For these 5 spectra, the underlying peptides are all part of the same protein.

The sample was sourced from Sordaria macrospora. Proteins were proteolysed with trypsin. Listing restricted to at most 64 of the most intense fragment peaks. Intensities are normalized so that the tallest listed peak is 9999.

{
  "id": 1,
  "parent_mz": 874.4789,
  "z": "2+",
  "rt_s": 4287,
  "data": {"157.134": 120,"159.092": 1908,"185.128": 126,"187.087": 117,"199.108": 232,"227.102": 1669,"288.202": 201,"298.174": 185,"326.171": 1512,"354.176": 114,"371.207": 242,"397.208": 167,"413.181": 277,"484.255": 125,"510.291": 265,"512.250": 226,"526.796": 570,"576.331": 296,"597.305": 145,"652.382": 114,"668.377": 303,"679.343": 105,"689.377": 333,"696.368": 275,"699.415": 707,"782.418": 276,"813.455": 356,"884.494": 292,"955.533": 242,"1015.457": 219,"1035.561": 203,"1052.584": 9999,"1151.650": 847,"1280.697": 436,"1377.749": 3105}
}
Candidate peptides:
* ALWPEVPAANPALTAAR - 99%
Marked peaks: 699.415 y7, 813.455 y8, 884.494 y9, 955.533 y10, 1052.584 y11, 526.796 y11++, 1151.650 y12, 576.331 y12++, 1280.697 y13, 1377.749 y14, 689.377 y14++, 782.418 y15++, 185.128 b2, 371.207 b3, 597.305 b5, 696.368 b6, 1035.561 y11-NH3, 157.134 a2, 668.377 a6, 199.108 int PE-CO, 227.102 int PE, 326.171 int PEV, 354.176 int PAAN, 397.208 int EVPA, 413.181 int WPE, 512.250 int WPEV, 159.092 imm W

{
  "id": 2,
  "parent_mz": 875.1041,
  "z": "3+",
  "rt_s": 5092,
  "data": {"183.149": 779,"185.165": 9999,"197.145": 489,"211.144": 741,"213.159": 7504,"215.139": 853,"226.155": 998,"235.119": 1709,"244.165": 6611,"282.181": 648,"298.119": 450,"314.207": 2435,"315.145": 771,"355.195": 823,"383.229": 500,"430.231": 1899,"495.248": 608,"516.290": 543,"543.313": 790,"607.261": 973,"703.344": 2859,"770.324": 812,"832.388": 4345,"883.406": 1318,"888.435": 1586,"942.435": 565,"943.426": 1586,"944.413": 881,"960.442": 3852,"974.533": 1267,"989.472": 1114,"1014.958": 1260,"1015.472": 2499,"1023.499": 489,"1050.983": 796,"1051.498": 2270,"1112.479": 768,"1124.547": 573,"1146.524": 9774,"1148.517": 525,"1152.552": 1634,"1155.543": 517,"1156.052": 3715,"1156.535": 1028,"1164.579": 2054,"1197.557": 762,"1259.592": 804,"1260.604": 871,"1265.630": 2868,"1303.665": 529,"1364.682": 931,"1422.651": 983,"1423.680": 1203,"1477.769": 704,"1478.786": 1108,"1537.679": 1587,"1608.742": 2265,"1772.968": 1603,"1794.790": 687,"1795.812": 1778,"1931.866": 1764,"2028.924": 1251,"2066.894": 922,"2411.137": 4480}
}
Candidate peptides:
* VITPIAPHWADYIWQEC(cam)LGEPK - 99%
Marked peaks: 244.165 y2, 430.231 y4, 543.313 y5, 703.344 y6, 832.388 y7, 960.442 y8, 1146.524 y9, 1259.592 y10, 1422.651 y11, 1537.679 y12, 1608.742 y13, 1794.790 y14, 1931.866 y15, 2028.924 y16, 1014.958 y16++, 1155.543 y19++, 2411.137 y20, 213.159 b2, 314.207 b3, 1364.682 b12, 1477.769 b13, 226.155 y2-H2O, 355.195 y3-H2O, 942.435 y8-H2O, 943.426 y8-NH3, 1197.557 y20-NH3++, 185.165 a2, 183.149 int PI-CO, 211.144 int PI, 215.139 int IT, 235.119 int PH, 282.181 int PIA, 315.145 int WQ, 383.229 int TPIA, 516.290 int PIAPH, 607.261 int PHWAD, 770.324 int PHWADY, 1260.604 y10 13C

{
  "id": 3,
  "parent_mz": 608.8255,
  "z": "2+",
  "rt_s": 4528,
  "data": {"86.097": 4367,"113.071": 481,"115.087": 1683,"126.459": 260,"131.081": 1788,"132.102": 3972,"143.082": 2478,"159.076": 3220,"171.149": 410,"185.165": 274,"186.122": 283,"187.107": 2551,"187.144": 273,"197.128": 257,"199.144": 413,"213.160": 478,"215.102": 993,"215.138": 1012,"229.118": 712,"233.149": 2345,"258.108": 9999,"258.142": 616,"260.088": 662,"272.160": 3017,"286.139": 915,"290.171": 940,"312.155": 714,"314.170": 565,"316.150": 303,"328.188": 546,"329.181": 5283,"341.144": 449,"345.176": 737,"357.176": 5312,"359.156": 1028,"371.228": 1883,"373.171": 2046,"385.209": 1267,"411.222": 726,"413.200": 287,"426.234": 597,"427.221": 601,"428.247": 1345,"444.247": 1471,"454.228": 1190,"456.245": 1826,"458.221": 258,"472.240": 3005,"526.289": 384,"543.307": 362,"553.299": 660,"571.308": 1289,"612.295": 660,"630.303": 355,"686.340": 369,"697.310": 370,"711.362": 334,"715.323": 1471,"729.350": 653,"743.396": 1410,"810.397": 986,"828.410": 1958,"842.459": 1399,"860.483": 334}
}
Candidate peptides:
* AADVVGSDLVGTL - 99%
Marked peaks: 132.102 y1, 233.149 y2, 290.171 y3, 143.082 b2, 258.108 b3, 357.176 b4, 456.245 b5, 715.323 b8, 828.410 b9, 215.138 y2-H2O, 272.160 y3-H2O, 371.228 y4-H2O, 743.396 y8-H2O, 842.459 y9-H2O, 697.310 b8-H2O, 810.397 b9-H2O, 115.087 a2, 329.181 a4, 428.247 a5, 131.081 int GT-CO, 159.076 int GT, 171.149 int VV-CO, 185.165 int LV-CO, 187.107 int DV-CO, 199.144 int VV, 213.160 int LV, 215.102 int DV, 229.118 int DL, 260.088 int GSD, 286.139 int ADV, 314.170 int DVV, 316.150 int SDL, 328.188 int DLV, 359.156 int VGSD, 373.171 int GSDL, 385.209 int ADVV, 86.097 imm L/I

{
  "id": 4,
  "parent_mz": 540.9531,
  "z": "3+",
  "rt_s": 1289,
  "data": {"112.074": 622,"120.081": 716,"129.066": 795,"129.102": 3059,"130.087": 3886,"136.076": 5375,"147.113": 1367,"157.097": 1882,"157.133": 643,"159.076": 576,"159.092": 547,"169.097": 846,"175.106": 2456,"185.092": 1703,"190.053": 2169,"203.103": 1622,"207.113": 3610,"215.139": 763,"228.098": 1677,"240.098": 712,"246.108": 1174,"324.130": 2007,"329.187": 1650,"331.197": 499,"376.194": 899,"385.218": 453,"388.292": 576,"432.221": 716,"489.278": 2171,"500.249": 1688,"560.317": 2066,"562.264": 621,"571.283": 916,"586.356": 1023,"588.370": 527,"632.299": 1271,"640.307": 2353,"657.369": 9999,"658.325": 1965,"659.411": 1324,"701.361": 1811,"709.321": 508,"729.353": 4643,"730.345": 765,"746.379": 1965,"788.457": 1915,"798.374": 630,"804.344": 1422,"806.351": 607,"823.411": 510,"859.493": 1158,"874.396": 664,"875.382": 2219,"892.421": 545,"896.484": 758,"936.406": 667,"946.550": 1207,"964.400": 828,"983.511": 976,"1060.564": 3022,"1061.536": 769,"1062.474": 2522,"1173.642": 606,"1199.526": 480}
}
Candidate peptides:
* TTSSAINSAEAAQ(deam)LKK - 95%
Marked peaks: 147.113 y1, 388.292 y3, 588.370 y5, 659.411 y6, 788.457 y7, 859.493 y8, 1060.564 y10, 1173.642 y11, 203.103 b2, 129.102 y1-H2O, 130.087 y1-NH3, 657.369 y13-H2O++, 701.361 y14-NH3++, 185.092 b2-H2O, 729.353 b15-NH3++, 175.106 a2, 228.098 int SSA-H2O, 246.108 int SSA

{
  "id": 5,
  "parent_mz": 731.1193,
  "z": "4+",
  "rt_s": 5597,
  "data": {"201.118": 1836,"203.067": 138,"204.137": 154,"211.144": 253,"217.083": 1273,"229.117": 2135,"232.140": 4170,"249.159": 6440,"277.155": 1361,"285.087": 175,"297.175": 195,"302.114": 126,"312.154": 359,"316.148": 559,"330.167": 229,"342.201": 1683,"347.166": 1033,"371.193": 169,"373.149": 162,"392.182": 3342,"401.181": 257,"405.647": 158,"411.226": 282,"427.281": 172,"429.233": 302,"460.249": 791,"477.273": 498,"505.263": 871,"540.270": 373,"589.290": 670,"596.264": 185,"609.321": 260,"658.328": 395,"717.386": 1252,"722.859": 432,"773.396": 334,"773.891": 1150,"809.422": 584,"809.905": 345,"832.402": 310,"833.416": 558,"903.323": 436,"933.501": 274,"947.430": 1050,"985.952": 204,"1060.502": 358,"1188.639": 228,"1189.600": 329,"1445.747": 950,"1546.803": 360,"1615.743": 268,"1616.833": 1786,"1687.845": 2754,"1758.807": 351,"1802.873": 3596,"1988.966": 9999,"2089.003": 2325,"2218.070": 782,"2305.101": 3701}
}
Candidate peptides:
* YIDLLSEVWDAATGAQKIDDKELN(deam)GR - 99%
Marked peaks: 232.140 y2, 347.166 y3, 460.249 y4, 589.290 y5, 717.386 y6, 832.402 y7, 947.430 y8, 1188.639 y10, 722.859 y13++, 773.396 y14++, 1616.833 y15, 1687.845 y16, 1802.873 y17, 1988.966 y18, 277.155 b2, 392.182 b3, 505.263 b4, 933.501 b8, 249.159 a2, 217.083 int SE, 229.117 int ID, 302.114 int WD, 312.154 int LSE-H2O, 316.148 int SEV, 330.167 int LSE, 342.201 int IDL, 373.149 int WDA, 401.181 int VWD, 429.233 int DLLS

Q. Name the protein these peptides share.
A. leucine--tRNA ligase (SMACR_08166, A0A8S8ZKG9).

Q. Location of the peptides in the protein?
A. AADVVGSDLVGTL (391-403), VITPIAPHWADYIWQECLGEPK (903-924), ALWPEVPAANPALTAAR (929-945), TTSSAINSAEAAQLKK (950-965), YIDLLSEVWDAATGAQKIDDKELNGR (997-1022).

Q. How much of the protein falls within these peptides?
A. 8% (94 of 1125 residues).